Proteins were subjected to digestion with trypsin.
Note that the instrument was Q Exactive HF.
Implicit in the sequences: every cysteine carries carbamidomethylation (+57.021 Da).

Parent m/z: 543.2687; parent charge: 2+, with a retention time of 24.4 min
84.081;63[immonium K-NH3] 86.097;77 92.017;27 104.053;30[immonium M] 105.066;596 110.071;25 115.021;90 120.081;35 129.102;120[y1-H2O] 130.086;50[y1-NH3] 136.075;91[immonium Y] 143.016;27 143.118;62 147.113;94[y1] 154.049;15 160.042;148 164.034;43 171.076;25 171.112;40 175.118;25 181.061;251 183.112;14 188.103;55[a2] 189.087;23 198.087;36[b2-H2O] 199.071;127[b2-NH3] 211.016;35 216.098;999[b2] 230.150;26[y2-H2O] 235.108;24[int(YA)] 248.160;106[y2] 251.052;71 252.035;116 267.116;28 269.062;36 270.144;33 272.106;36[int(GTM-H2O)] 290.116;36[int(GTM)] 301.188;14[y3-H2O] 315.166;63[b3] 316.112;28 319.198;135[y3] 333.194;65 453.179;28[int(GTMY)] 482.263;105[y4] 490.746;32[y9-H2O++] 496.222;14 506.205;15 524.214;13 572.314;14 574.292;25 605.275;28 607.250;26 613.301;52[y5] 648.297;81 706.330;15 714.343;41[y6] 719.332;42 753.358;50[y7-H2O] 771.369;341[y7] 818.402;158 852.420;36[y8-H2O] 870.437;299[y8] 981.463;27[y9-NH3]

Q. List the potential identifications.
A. SQVGTMYATK (firm)

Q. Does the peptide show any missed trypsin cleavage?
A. Missed cleavages: none.